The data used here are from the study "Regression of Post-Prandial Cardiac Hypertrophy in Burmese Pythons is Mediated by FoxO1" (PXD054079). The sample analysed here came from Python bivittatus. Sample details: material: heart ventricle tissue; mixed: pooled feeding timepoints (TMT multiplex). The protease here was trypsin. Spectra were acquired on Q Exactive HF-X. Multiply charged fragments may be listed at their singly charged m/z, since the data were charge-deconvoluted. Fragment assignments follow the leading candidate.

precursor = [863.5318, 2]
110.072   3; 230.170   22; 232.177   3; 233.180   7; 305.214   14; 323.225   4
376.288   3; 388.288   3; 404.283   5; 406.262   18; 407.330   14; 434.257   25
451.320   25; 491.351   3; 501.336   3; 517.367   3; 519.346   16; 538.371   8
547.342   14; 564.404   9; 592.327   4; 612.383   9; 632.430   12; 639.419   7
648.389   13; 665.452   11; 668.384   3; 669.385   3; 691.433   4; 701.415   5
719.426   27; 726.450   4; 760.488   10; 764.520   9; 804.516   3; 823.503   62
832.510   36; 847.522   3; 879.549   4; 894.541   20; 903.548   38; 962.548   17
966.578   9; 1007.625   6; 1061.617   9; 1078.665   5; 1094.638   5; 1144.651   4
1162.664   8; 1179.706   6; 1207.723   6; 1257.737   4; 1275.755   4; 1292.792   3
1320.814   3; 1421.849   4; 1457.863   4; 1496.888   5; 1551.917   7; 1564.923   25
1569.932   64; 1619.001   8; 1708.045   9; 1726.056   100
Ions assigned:
- 451.320: y_1
- 564.404: y_2
- 665.452: y_3
- 764.520: y_4
- 879.549: y_5
- 966.578: y_6
- 1094.638: y_7
- 1207.723: y_8
- 1320.814: y_9
- 406.262: b_1
- 519.346: b_2
- 632.430: b_3
- 760.488: b_4
- 847.522: b_5
- 962.548: b_6
- 1061.617: b_7
- 1162.664: b_8
- 1275.755: b_9
- 501.336: b_2-H2O
- 1144.651: b_8-H2O
- 1257.737: b_9-H2O
- 491.351: a_2
- 1726.056: prec
- 305.214: whole tag
Sequences that fit:
- [+304.2071]-TILQSDVTLK[+304.2071] [99%]
Modified residues: a TMTpro tag on the N-terminus and a TMTpro tag on K10 | Theoretical neutral mass: 1725.0533 Da | Precursor mass error: -2.5 ppm | Share of listed intensity explained: 38% | Cleavages seen: 9 of 9 | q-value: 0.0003 | Source protein: Guanylate-binding protein 1-like (LOC103052281, A0A9F2NQT4) | Residues: 468-477 | Protein's organism: Python bivittatus | Observed mass: 1725.049 Da